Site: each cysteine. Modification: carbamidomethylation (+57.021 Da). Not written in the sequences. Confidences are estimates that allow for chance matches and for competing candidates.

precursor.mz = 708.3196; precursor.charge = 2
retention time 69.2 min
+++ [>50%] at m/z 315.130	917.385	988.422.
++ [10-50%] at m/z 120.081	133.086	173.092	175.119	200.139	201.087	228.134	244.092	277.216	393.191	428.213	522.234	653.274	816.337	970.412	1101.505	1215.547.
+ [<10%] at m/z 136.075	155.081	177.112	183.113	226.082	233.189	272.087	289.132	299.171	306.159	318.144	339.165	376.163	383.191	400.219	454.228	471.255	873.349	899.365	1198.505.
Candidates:
- AENLATYMESMR (99%)
Elemental formula: C58H94N16O21S2 | Theoretical neutral mass: 1414.6221 Da | Error: +1.8 ppm | Bonds covered: 10 of 11 | Taxon: Homo sapiens | Precursor neutral mass: 1414.625 Da | Order taken from the database: A1-E2
Ion assignments: 136.075 [immonium Y] | 173.092 [a2] | 175.119 [y1] | 200.139 [int. NL-CO] | 201.087 [b2] | 226.082 [int. EN-H2O] | 228.134 [int. NL] | 244.092 [int. EN] | 289.132 [y2-NH3] | 299.171 [int. NLA] | 306.159 [y2] | 315.130 [b3] | 376.163 [y3-NH3] | 393.191 [y3] | 400.219 [a4] | 428.213 [b4] | 522.234 [y4] | 653.274 [y5] | 816.337 [y6] | 917.385 [y7] | 970.412 [y8-H2O] | 988.422 [y8] | 1101.505 [y9] | 1215.547 [y10]

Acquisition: The sample originates from Homo sapiens. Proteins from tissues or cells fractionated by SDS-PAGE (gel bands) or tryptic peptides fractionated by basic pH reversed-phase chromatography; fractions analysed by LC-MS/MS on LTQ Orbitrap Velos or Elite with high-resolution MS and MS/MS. Sample details: clinical group: histologically normal; time: adult; material: B cells; extract: basic reversed-phase peptide fractionation; method: basic reversed-phase fractionation, LTQ Orbitrap Elite; fraction: 10. Fragmented using HCD.